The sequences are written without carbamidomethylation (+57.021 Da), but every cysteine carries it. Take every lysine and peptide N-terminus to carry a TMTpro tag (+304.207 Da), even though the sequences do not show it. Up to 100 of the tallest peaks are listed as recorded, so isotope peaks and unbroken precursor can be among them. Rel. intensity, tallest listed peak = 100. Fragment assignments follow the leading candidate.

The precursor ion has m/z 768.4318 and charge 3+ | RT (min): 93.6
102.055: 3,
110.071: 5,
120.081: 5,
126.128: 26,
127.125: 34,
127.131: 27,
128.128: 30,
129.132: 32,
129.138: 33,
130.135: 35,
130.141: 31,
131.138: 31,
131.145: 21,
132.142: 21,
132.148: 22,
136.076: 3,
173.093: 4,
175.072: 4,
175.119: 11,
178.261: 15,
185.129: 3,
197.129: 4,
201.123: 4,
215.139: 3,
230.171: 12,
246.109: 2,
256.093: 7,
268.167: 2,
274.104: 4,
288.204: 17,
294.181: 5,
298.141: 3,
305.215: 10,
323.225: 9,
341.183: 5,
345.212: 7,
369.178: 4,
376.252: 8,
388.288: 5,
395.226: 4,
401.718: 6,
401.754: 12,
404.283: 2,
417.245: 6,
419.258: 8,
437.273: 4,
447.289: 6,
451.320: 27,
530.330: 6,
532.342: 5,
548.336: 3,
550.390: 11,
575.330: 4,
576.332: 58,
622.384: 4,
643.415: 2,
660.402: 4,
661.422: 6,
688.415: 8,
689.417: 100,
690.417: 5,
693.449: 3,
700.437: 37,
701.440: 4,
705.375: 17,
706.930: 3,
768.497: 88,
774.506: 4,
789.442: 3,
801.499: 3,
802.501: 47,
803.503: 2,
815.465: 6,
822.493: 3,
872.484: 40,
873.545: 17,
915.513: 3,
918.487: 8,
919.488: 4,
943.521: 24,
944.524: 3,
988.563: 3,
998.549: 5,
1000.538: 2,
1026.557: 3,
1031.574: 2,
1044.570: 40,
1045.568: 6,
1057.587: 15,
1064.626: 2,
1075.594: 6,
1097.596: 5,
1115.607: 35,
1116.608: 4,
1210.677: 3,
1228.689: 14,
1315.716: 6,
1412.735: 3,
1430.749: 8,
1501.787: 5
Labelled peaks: 175.119: y1 +R, 288.204: y2 +L, 417.245: y3 +E, 530.330: y4 +I, 643.415: y5 +L, 700.437: y6 +G, 815.465: y7 +D, 872.484: y8 +G, 943.521: y9 +A, 1044.570: y10 +T, 1115.607: y11 +A, 1228.689: y12 +L, 1315.716: y13 +S, 1430.749: y14 +N(deam), 1501.787: y15 +A, 376.252: b1 +A, 447.289: b2 +A, 576.332: b3 +E, 689.417: b4 +L, 802.501: b5 +I, 873.545: b6 +A, 988.563: b7 +N(deam), 1075.594: b8 +S, 1026.557: y10-H2O, 1097.596: y11-H2O, 1210.677: y12-H2O, 1412.735: y14-H2O, 1057.587: b8-H2O, 548.336: a3, 661.422: a4, 774.506: a5, 173.093: int AT, 185.129: int IA, 201.123: int SL, 256.093: int AN(deam)S-H2O, 274.104: int AN(deam)S, 102.055: E immonium, 305.215: cleaved tag, 126.128: tag reporter, 127.125: tag reporter, 127.131: tag reporter, 128.128: tag reporter, 129.132: tag reporter, 129.138: tag reporter, 130.135: tag reporter, 130.141: tag reporter, 131.138: tag reporter, 131.145: tag reporter, 132.142: tag reporter, 132.148: tag reporter, 690.417: b4 13C, 701.440: y6 13C, 803.503: b5 13C, 944.524: y9 13C, 1045.568: y10 13C, 1116.608: y11 13C
Top candidate: AAELIAN(deam)SLATAGDGLIELR [99%]
Modified residues: deamidation on N7; Molecular formula: C94[13C]7H172N24[15N]2O34; Precursor error: +1.3 ppm; Explained intensity: 74%; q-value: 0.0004; Order not shown by the fragments: none

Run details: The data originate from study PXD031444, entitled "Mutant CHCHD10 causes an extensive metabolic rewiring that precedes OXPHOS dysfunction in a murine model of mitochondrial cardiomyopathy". Biological source: Mus musculus. Sample conditions: material: heart. enzyme=trypsin. MS/MS on Orbitrap Fusion Lumos, fragmentation by HCD.